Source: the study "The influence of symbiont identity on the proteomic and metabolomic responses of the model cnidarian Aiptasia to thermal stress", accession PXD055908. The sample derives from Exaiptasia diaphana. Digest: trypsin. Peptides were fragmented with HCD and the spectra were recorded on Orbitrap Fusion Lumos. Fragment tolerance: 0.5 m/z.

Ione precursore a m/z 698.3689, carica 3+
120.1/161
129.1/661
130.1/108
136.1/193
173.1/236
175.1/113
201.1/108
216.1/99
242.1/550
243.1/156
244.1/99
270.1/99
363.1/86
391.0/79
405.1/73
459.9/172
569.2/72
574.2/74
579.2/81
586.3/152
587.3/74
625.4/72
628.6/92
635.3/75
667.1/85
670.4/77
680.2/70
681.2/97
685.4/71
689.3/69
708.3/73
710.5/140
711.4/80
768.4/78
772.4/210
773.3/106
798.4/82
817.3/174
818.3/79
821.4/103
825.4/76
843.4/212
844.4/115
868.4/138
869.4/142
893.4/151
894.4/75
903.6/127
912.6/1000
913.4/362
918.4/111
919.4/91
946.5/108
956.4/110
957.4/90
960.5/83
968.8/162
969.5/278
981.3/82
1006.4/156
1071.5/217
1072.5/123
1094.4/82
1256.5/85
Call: (cam)-VLSSDDYGKDLASVNALLR
Conf.: highly likely
Calculated mass: 2092.0800 Da | Explained intensity: 51% | Cleavages seen: 14 of 18 | Protein's organism: Exaiptasia diaphana | Precursor neutral mass: 2092.085 Da | Order not shown by the fragments: S4-D5, G8-K9, N15-A16
Fragment annotation: 912.6 (y17^2) | 129.1 (a1) | 242.1 (a2) | 1071.5 (y10) | 843.4 (y8) | 772.4 (y7) | 136.1 (Y immonium) | 968.8 (y18^2) | 586.3 (y5) | 869.4 (y16^2) | 710.5 (y13^2) | 903.6 (b17^2 or y17-H2O^2) | 1072.5 (y10 M+1) | 844.4 (y8 M+1) | 175.1 (y1) | 956.4 (y9) | 201.1 (y3^2) | 773.3 (y7 M+1) | 270.1 (b2) | 1256.5 (y12) | 768.4 (y14^2) | 587.3 (y5 M+1) | 685.4 (y6)